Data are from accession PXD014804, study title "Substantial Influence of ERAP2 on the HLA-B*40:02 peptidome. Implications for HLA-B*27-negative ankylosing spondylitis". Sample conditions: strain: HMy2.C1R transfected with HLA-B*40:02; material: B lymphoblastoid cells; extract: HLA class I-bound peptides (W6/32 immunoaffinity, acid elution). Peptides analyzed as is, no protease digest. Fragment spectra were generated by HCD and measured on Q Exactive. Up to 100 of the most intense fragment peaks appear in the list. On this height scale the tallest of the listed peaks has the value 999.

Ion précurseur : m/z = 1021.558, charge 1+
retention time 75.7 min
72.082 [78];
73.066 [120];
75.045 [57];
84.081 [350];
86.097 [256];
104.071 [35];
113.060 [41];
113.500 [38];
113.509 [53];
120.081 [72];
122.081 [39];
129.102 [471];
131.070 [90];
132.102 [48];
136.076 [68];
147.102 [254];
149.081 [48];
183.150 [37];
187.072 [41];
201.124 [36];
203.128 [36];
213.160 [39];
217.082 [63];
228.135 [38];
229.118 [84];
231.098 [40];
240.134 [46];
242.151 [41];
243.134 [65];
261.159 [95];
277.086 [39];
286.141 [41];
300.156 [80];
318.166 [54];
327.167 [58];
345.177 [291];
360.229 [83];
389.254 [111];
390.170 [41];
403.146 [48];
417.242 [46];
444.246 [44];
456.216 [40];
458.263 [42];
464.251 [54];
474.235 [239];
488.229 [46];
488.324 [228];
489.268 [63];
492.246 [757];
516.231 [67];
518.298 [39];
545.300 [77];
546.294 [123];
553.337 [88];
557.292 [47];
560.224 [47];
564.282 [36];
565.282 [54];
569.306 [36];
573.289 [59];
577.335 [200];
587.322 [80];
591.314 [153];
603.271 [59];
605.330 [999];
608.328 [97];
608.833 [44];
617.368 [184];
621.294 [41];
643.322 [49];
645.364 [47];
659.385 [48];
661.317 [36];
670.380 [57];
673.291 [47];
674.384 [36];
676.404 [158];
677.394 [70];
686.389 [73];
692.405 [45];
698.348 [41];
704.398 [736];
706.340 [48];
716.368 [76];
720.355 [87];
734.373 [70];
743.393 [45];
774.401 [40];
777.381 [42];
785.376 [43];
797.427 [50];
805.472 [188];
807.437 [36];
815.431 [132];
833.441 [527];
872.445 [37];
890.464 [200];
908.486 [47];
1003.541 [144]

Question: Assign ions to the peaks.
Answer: 72.082 Imm-V, 84.081 Imm-K-17, 86.097 Imm-L/I, 120.081 Imm-F, 132.102 y1, 187.072 EG internal, 201.124 VE-28 internal, 213.160 IV internal, 217.082 b2, 229.118 VE internal, 261.159 FI internal, 286.141 VEG internal, 300.156 y3-18, 318.166 y3, 345.177 b3, 360.229 FIV internal, 389.254 KFI internal, 464.251 a4, 474.235 b4-18, 488.324 KFIV internal, 489.268 FIVE internal, 492.246 b4, 518.298 EKFI internal, 577.335 a5, 587.322 b5-18, 605.330 b5, 676.404 a6, 677.394 y6, 686.389 b6-18, 704.398 b6, 815.431 b7-18, 833.441 b7, 872.445 b8-18, 890.464 b8, 1003.541 prec-18

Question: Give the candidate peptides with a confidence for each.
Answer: SEKFIVEGL
ID confidence: 0.99